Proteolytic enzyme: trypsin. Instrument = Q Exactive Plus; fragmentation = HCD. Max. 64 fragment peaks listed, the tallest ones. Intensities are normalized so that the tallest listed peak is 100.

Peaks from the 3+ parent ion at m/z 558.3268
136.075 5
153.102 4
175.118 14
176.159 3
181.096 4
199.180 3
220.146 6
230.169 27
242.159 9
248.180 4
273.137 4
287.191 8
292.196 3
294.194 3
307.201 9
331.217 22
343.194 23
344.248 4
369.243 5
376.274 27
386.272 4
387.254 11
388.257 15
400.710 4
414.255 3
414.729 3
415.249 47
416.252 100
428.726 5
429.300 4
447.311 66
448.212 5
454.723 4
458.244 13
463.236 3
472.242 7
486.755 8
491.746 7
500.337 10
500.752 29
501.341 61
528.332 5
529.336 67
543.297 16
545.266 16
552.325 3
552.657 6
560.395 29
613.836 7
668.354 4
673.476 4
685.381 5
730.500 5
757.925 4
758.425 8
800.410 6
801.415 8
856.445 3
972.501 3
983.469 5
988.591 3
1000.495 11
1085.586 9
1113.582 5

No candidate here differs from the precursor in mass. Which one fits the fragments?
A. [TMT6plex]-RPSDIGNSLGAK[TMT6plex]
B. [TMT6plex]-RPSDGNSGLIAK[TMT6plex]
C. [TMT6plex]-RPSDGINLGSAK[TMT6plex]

B; [TMT6plex]-RPSDGNSGLIAK[TMT6plex].

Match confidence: near certain
Marked peaks:
230.169	intact tag
343.194	b4 2+
376.274	y1
386.272	b1
428.726	b6 2+
429.300	y2-H2O
447.311	y2
463.236	b7-H2O 2+
472.242	b7 2+
491.746	b8-H2O 2+
500.752	b8 2+
552.657	parent-NH3 3+
560.395	y3
613.836	b10 2+
668.354	b4-NH3
673.476	y4
685.381	b4
730.500	y5
856.445	b6
972.501	a8
983.469	b8-NH3
988.591	y8
1000.495	b8
1085.586	a9
1113.582	b9